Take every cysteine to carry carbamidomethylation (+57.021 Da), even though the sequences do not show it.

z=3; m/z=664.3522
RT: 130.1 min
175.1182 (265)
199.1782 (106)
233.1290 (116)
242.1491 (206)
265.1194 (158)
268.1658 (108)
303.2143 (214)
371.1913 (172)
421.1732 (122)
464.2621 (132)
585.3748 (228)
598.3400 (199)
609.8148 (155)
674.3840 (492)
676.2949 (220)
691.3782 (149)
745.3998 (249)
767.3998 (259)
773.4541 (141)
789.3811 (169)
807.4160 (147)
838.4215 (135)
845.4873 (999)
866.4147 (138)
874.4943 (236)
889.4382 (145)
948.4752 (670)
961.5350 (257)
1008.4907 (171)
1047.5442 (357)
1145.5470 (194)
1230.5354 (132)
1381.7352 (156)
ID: KMDDSVLQLSTVASELVR 90%
Elemental formula: C84H147N23O30S
Mass error: -2.9 ppm
Matched intensity: 25%
Backbone bonds with an ion: 7 of 17
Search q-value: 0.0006
Protein match: Sorting nexin-33 (SNX33, Q8WV41)
Residues: 387-404
Precursor neutral mass: 1990.035 Da
Peak identities:
  175.1182 y1
  609.8148 b11 2+
  674.3840 y6
  676.2949 b6
  773.4541 y7
  789.3811 b7
  874.4943 y8
  961.5350 y9

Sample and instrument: The analysed material came from Homo sapiens. The protease used was trypsin. The instrument in this experiment was Orbitrap Fusion Lumos.